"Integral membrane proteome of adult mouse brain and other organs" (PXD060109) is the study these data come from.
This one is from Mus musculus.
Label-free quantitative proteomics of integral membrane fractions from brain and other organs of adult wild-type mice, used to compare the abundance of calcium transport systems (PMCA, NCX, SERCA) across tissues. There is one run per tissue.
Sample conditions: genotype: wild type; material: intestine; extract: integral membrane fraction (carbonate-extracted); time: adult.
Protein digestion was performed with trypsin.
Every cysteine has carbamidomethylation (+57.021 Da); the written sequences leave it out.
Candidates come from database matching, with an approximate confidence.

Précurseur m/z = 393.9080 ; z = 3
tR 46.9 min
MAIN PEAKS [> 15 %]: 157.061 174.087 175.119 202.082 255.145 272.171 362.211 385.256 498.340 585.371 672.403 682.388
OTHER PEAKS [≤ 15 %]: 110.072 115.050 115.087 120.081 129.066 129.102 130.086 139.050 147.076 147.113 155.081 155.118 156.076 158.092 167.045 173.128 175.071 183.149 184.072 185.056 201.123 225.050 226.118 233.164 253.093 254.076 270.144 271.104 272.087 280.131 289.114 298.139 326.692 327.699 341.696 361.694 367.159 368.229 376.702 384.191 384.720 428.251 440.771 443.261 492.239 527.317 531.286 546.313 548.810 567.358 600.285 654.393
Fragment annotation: 147.11 -> y1+; 443.26 -> y4+; 428.25 -> b4+; 527.32 -> b5+; 129.10 -> y1-H2O+; 130.09 -> y1-NH3+; 201.12 -> y2-NH3+; 368.23 -> y7-NH3++
Proposed peptide: KPTTVPLPQAK
How sure: 90%
Other possibilities: n/a
Elemental formula: C54H94N14O15 | Monoisotopic mass: 1178.7023 Da | Precursor error: -0.1 ppm | Bonds covered: 4 of 10 | Protein: Translocation protein SEC63 homolog (Sec63, Q8VHE0) | Position in protein: 535-545 | Species: Mus musculus | Neutral mass: 1178.702 Da